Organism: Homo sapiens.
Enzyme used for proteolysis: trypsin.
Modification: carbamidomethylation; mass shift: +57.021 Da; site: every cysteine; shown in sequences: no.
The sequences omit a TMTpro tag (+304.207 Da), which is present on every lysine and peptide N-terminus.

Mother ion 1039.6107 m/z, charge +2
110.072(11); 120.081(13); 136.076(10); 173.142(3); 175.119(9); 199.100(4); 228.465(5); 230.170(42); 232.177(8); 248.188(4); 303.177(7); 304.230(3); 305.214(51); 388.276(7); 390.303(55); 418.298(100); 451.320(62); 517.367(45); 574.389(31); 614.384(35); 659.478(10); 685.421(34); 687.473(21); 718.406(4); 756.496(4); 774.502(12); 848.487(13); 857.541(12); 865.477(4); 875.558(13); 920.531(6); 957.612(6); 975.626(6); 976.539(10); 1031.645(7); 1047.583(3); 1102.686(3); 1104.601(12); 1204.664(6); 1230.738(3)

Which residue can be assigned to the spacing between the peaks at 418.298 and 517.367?
The gap is 99.069, which matches valine (V), residue mass 99.068.

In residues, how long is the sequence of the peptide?
15 amino acid residues.

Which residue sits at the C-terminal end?
Lysine (K)

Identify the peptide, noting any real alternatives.
* IVGLSTVGAGAYAYK, secure

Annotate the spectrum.
m/z 136.076: imm. Y
m/z 305.214: intact tag
m/z 390.303: a(1)
m/z 418.298: b(1)
m/z 451.320: y(1)
m/z 517.367: b(2)
m/z 574.389: b(3)
m/z 614.384: y(2)
m/z 659.478: a(4)
m/z 685.421: y(3)
m/z 687.473: b(4)
m/z 756.496: b(5)-H2O
m/z 774.502: b(5)
m/z 848.487: y(4)
m/z 857.541: b(6)-H2O
m/z 875.558: b(6)
m/z 976.539: y(6)
m/z 1031.645: b(8)
m/z 1047.583: y(7)
m/z 1102.686: b(9)
m/z 1104.601: y(8)
m/z 1230.738: b(11)

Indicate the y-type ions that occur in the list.
y1, y2, y3, y4, y6, y7 and y8.

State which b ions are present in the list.
b1, b2, b3, b4, b5, b6, b8, b9 and b11.

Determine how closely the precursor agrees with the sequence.
m/z calculated: 1039.6107. Resulting error: 0.0 ppm.

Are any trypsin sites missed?
None were missed.